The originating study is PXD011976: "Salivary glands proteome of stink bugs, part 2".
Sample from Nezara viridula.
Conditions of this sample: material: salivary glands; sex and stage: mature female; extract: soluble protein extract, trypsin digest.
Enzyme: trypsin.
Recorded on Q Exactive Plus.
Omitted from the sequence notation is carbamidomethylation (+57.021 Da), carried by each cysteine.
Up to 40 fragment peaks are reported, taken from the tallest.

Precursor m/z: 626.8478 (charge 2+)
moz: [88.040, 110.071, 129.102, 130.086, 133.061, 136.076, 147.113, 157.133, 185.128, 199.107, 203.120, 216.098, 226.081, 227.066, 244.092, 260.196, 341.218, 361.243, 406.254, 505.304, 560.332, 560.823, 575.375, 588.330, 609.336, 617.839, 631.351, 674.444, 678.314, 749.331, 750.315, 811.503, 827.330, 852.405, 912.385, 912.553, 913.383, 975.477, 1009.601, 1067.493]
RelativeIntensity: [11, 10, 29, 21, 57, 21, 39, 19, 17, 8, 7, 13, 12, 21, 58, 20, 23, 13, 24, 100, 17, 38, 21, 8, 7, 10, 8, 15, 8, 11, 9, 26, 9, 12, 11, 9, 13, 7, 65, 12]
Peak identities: y9++ = 505.304 | y9 = 1009.601 | b2 = 244.092 | y1 = 147.113 | y10-NH3++ = 560.823 | y1-H2O = 129.102 | y7 = 811.503 | y7++ = 406.254 | b2-NH3 = 227.066 | y5 = 575.375 | y1-NH3 = 130.086 | y2 = 260.196 | y10-H2O++ = 560.332 | y6 = 674.444 | a2 = 216.098 | y3 = 361.243 | b2-H2O = 226.081 | a1 = 88.040 | Imm-H = 110.071 | prec-H2O++ = 617.839 | y8 = 912.553 | int(PT) = 199.107 | b6 = 678.314
Ranking:
* DQPTHVTITLK, very strong, 99%
Explained intensity: 70%
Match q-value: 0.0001
Measured neutral mass: 1251.681 Da
Residues the ladder does not order: D1-Q2, T7-I8